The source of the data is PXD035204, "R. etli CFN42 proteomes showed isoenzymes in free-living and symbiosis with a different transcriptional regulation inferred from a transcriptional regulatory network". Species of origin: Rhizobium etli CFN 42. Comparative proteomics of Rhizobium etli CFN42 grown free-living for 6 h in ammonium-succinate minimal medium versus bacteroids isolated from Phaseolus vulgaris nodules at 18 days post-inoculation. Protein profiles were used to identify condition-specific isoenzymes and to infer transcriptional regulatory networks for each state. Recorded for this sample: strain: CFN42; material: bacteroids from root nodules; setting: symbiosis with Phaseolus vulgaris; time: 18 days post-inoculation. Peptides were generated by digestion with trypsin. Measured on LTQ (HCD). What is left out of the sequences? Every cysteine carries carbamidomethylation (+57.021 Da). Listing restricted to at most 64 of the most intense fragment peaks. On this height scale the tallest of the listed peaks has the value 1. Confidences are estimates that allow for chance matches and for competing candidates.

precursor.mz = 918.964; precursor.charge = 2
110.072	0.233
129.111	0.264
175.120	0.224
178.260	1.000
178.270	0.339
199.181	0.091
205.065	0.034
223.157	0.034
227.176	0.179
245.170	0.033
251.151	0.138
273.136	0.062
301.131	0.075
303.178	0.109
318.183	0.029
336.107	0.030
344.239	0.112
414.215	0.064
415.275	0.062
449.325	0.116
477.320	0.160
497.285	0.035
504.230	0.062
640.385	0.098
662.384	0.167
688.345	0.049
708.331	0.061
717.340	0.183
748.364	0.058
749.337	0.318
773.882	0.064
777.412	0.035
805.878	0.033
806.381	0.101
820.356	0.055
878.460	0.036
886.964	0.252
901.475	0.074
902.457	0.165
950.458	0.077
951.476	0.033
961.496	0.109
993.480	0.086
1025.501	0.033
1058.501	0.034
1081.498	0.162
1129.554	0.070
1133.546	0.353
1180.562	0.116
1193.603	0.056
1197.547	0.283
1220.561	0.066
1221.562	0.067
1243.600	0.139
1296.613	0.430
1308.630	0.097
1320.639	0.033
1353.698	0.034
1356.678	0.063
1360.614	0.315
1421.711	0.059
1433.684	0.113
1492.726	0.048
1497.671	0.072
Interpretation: LILHYGDM(+15.99)TDSSSLIR (high)
Elemental formula: C79H129N21O27S
Calculated monoisotopic mass: 1835.9087 Da
Intensity explained: 47%
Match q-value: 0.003
Precursor neutral mass: 1835.913 Da
Residues the ladder does not order: G6-D7, S11-I15
Annotation: 1296.61 y12-CH4SO | 1133.55 y11-CH4SO | 749.34 y13++ | 1360.61 y12 | 1197.55 y11 | 886.96 p-CH4SO++ | 110.07 imm(H) | 175.12 y1 | 717.34 y13-CH4SO++ | 227.18 b2 | 662.38 y6 | 477.32 b4 | 449.33 a4 | 961.50 y9-CH4SO | 640.39 b5 | 199.18 a2 | 1497.67 y13 | 773.88 y14-CH4SO++ | 414.22 int(LHY) | 878.46 y8 | 777.41 y7 | 805.88 y14++ | 1025.50 y9